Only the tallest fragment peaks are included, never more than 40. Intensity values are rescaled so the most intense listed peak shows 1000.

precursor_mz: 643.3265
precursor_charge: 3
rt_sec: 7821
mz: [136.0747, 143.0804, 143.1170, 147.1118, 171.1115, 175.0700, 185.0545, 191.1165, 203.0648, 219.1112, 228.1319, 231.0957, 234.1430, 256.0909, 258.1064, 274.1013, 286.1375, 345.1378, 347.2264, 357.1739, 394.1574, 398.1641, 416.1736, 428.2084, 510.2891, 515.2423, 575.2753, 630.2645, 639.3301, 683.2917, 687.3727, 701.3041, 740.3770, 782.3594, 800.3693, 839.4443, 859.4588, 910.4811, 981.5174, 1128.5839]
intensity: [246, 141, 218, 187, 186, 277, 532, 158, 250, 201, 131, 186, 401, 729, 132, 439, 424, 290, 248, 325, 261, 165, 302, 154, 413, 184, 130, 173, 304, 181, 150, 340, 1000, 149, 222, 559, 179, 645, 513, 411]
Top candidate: DSAAAVDAVFAAVTEYLSK (very strong)
Formula: C86H134N20O30
Monoisotopic mass: 1926.9575 Da
Error: +0.1 ppm
Backbone bonds with an ion: 17 of 18
Labelled peaks: y1+ at 147.1118 | y2+ at 234.1430 | y3+ at 347.2264 | y4+ at 510.2891 | y5+ at 639.3301 | y6+ at 740.3770 | y7+ at 839.4443 | y8+ at 910.4811 | y9+ at 981.5174 | y10+ at 1128.5839 | b2+ at 203.0648 | b3+ at 274.1013 | b4+ at 345.1378 | b5+ at 416.1736 | b6+ at 515.2423 | b7+ at 630.2645 | b8+ at 701.3041 | b9+ at 800.3693 | b2-H2O+ at 185.0545 | b3-H2O+ at 256.0909 | b5-H2O+ at 398.1641 | b8-H2O+ at 683.2917 | b9-H2O+ at 782.3594 | a2+ at 175.0700 | internal AA at 143.0804 | internal AV-CO at 143.1170 | internal AV at 171.1115 | internal FA-CO at 191.1165 | internal FA at 219.1112 | internal TE at 231.0957 | internal AVD at 286.1375 | internal AAVD at 357.1739 | internal TEY at 394.1574 | Imm-Y at 136.0747

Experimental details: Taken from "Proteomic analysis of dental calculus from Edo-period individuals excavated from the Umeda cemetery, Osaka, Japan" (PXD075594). Recorded for this sample: organism: Homo sapiens; material: dental calculus (archaeological). Digestion protease: trypsin. Measured on Q Exactive Plus (HCD).